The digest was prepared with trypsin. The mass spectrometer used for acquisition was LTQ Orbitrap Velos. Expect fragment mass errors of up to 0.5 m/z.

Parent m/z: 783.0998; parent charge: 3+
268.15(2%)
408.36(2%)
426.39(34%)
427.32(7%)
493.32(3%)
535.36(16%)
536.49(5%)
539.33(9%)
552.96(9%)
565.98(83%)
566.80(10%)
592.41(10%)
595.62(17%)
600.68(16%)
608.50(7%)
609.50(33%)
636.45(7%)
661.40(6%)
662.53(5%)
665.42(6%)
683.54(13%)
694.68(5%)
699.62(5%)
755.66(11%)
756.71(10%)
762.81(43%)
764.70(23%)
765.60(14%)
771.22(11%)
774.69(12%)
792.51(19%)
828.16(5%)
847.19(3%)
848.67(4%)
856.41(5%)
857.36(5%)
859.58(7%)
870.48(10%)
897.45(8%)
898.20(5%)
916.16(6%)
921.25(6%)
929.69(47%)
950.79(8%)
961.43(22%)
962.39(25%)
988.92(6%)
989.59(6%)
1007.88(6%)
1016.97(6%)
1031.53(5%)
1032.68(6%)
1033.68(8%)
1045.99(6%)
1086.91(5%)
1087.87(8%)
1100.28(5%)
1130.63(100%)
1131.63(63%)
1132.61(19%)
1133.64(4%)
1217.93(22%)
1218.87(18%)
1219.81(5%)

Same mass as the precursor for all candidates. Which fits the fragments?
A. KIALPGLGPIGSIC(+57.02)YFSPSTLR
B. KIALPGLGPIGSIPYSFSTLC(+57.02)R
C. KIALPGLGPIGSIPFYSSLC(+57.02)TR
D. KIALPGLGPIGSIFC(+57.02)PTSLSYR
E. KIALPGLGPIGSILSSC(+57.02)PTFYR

(B)
Compare the matched b and y ions: 13 for A, 17 for B, 15 for C, 14 for D and 14 for E.

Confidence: 0.98
Peaks accounted for:
- 1130.63: y9+
- 565.98: y9++
- 1131.63: y9+ M+1
- 426.39: b4+
- 609.50: b13++
- 1217.93: b13+
- 961.43: y18++
- 1218.87: b13+ M+1
- 600.68: b13-H2O++
- 870.48: y7+
- 552.96: b12++
- 1033.68: y8+
- 950.79: b19++
- 636.45: y5+
- 427.32: b4+ M+1
- 694.68: y12++
- 828.16: y15++
- 408.36: b4-H2O+